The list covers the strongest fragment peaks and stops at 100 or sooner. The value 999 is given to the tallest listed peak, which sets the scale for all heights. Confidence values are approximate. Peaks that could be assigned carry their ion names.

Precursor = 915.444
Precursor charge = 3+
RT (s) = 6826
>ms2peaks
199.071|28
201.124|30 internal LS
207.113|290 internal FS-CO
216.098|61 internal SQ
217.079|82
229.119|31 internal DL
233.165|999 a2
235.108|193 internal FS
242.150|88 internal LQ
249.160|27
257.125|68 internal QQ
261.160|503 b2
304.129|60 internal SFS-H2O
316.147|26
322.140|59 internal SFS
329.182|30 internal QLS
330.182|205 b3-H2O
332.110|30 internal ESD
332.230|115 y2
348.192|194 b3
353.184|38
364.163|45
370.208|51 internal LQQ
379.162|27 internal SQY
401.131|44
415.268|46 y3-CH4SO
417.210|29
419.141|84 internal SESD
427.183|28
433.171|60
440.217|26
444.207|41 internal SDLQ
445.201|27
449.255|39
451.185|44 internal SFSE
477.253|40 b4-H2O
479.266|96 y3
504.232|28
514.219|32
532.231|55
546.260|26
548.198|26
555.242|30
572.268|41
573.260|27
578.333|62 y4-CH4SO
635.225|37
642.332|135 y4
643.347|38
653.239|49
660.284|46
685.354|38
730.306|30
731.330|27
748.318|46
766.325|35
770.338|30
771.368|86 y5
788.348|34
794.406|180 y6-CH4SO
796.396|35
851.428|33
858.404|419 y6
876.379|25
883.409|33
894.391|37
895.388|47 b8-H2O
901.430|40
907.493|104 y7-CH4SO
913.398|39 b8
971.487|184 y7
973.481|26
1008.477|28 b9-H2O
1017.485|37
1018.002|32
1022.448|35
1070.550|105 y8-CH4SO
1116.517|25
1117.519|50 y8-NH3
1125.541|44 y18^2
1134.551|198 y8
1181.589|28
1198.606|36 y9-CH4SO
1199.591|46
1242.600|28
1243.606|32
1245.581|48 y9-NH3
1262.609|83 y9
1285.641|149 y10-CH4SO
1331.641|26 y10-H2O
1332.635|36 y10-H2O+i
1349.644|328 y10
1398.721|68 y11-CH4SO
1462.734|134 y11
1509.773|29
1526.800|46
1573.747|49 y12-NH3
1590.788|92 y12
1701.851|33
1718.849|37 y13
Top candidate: LFSFSESDLQQLSQYISEYM[Oxidation]K[Carbamidomethyl]K (0.70); or LFSFSESDLQQLSQYISEYM[Oxidation]KK[Carbamidomethyl] (0.05)
Too few site-determining ions to place the modification firmly.

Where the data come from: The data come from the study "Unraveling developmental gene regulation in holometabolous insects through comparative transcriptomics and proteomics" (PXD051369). Species of origin: Bombyx mori. Conditions of this sample: material: whole animal; time: egg, freshly laid (white); stage: egg. Peptides were produced with trypsin as the protease. Tandem mass spectra were obtained on Orbitrap Exploris 480 by means of HCD fragmentation.